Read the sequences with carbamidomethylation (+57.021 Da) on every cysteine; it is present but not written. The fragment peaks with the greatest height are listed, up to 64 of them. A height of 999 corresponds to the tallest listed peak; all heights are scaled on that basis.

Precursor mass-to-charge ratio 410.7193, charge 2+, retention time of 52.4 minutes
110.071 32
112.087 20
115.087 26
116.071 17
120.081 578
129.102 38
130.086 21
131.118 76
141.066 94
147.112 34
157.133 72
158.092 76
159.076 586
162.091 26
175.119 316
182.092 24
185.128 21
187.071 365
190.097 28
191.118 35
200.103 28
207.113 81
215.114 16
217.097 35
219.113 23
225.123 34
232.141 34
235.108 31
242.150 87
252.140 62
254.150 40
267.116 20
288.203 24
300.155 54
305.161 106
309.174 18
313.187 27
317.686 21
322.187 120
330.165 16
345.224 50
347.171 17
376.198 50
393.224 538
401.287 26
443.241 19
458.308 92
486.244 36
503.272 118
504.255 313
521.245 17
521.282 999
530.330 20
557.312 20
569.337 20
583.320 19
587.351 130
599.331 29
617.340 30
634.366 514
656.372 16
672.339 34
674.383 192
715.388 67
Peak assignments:
112.087  immonium R-NH3
120.081  immonium F
157.133  internal-AL-CO
158.092  y1-NH3
159.076  a2
175.119  y1
185.128  internal-AL
187.071  b2
191.118  internal-AF-CO
200.103  internal-QA
219.113  internal-AF
242.150  internal-LQ
300.155  b3
305.161  y2-NH3
309.174  y5-NH3 2+
313.187  internal-ALQ
317.686  y5 2+
322.187  y2
347.171  internal-QAF
376.198  y3-NH3
393.224  y3
503.272  y4-H2O
504.255  y4-NH3
521.282  y4
617.340  y5-NH3
634.366  y5
Possible identities:
- DALQAFR [0.99]
Mods: none; Molecular formula: C36H57N11O11; Precursor error: +0.2 ppm; Explained intensity: 76%; Cleavages seen: 5 of 6; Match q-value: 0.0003; Neutral mass: 819.424 Da

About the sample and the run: Peptides were generated by digestion with trypsin. Instrument: Orbitrap Exploris 480; fragmentation: HCD.